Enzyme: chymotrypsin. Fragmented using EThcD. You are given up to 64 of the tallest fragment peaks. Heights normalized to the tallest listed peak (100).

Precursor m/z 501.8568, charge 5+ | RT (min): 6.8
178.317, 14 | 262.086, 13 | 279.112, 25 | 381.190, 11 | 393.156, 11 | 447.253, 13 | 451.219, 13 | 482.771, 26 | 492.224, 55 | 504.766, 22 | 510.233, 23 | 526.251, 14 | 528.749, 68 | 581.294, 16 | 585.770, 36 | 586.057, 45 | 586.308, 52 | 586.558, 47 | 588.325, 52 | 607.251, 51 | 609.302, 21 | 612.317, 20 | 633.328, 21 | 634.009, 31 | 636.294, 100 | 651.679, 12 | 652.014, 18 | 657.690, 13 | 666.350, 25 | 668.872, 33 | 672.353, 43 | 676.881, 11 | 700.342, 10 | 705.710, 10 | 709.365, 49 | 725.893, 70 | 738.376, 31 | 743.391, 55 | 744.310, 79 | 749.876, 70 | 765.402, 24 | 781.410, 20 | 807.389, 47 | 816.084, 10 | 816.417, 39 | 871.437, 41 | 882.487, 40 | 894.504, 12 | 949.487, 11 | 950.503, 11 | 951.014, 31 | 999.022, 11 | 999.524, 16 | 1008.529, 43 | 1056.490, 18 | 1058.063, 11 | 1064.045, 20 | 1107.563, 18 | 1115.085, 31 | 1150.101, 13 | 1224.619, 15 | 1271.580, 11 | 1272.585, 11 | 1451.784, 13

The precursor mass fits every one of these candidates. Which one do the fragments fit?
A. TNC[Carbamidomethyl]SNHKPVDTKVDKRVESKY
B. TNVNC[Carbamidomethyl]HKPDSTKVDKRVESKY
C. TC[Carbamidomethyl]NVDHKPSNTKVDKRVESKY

C, sequence TC[Carbamidomethyl]NVDHKPSNTKVDKRVESKY. The number of matched b, y, c and z ions is 27 for A, 27 for B and 37 for C.

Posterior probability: 0.99
Fragment matches: y4 = 526.25, y11²⁺ = 676.88, z3 +SKY = 381.19, z4 +E = 510.23, z5 +V = 609.30, z6 +R = 765.40, z7²⁺ +K = 447.25, z8 +D = 1008.53, z8²⁺ = 504.77, z11²⁺ +TKV = 668.87, z12²⁺ +N = 725.89, z15³⁺ +KPS = 588.33, z16³⁺ +H = 634.01, z17³⁺ +D = 672.35, z19³⁺ +NV = 743.39, b2 +TC[Carbamidomethyl] = 262.09, c2 +TC[Carbamidomethyl] = 279.11, c3 +N = 393.16, c4 +V = 492.22, c5 +D = 607.25, c6 +H = 744.31, c9 +KPS = 1056.49, c9²⁺ = 528.75, c10²⁺ +N = 585.77, c11 +T = 1271.58, c11²⁺ = 636.29, c12²⁺ +K = 700.34, c13²⁺ +V = 749.88, c14²⁺ +D = 807.39, c15²⁺ +K = 871.44, c15³⁺ = 581.29, c16²⁺ +R = 949.49, c16³⁺ = 633.33, c17²⁺ +V = 999.02, c17³⁺ = 666.35, c18³⁺ +E = 709.37, c19³⁺ +S = 738.38, z7+H = 894.50, z12+H = 1451.78, c17²⁺ M+1 = 999.52, c11 M+1 = 1272.59